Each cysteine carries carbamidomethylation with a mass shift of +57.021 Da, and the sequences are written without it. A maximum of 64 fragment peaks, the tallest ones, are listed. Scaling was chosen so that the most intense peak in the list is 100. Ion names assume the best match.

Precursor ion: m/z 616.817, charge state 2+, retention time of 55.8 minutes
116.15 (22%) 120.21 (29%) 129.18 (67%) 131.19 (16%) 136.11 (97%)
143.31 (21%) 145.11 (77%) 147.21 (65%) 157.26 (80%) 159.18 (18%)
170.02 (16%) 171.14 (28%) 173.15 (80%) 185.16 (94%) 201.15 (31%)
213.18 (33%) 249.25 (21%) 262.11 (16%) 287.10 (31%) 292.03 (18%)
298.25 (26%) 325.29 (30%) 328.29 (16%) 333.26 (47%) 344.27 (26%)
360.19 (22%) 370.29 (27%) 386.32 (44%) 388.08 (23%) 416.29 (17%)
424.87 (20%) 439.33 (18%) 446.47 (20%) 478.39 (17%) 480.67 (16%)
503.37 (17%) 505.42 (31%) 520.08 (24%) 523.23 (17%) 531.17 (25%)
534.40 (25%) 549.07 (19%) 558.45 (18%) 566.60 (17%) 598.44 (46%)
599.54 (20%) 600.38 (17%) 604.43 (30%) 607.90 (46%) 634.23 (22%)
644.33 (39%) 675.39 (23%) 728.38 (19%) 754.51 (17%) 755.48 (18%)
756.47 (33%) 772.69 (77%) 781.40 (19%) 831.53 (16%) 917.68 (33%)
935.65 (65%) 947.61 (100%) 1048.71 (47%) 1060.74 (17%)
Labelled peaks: {"147.21": "y1", "333.26": "y2", "505.42": "y4", "604.43": "y5", "675.39": "y6", "947.61": "y9", "1060.74": "y10", "566.60": "y11(2+)", "173.15": "b2", "558.45": "b6", "728.38": "b8", "129.18": "y1-H2O", "325.29": "b4-H2O", "145.11": "a2", "607.90": "precursor-H2O(2+)", "159.18": "imm. W"}
Top hit: TALGSQAVGDWK
Confidence: 0.99
Alternative assignments: none
PTMs: none
Share of listed intensity explained: 32%
Bond coverage: 8 of 11
Measured neutral mass: 1231.619 Da

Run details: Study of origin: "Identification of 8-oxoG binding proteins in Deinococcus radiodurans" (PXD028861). Sample origin: Deinococcus radiodurans R1 = ATCC 13939 = DSM 20539. Digest: trypsin. The fragments were produced by HCD. Fragment masses are of low resolution, good to about 0.5 m/z.